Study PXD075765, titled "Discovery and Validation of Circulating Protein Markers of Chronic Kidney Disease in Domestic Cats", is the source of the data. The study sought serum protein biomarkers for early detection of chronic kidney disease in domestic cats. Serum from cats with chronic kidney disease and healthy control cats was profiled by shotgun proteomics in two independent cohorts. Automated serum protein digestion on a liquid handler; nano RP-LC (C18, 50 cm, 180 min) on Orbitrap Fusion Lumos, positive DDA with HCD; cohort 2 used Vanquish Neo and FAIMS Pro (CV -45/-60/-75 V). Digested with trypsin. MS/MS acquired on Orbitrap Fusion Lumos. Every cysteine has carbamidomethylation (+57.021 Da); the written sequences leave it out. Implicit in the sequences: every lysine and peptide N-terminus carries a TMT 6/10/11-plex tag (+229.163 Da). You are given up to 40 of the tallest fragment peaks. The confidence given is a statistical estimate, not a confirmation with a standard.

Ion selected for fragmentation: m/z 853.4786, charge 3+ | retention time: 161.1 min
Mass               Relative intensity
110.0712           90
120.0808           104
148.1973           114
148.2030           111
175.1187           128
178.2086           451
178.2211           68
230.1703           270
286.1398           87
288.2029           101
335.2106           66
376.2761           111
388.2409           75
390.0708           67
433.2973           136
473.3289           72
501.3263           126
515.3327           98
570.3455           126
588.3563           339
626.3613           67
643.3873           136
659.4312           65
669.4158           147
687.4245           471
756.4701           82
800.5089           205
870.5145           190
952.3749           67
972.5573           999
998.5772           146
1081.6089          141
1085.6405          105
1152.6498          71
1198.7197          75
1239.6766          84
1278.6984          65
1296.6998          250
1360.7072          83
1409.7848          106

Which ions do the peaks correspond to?
- y1, 175.1187
- y2, 288.2029
- y4, 515.3327
- y5, 643.3873
- y6, 756.4701
- y7, 870.5145
- y8, 998.5772
- y12, 1360.7072
- b2, 388.2409
- b3, 501.3263
- b4, 588.3563
- b5, 687.4245
- b6, 800.5089
- b8, 972.5573
- b9, 1085.6405
- b10, 1198.7197
- y5-NH3, 626.3613
- y9-CH4SO, 1081.6089
- y10-CH4SO, 1152.6498
- y11-CH4SO, 1239.6766
- y12-CH4SO, 1296.6998
- y13-CH4SO, 1409.7848
- b4-H2O, 570.3455
- b5-H2O, 669.4158
- a3, 473.3289
- a5, 659.4312
- internal-LGD, 286.1398
- whole tag, 230.1703

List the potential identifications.
ASISVLGDILGSAM[Oxidation]QNIQNLLR
Probability correct: 0.99

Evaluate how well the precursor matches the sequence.
The m/z calculates to 853.4773, so the error is +1.5 ppm.

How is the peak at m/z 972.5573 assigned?
The peak at m/z 972.5573 is b8: the first 8 residues (ASISVLGD), charge 1+.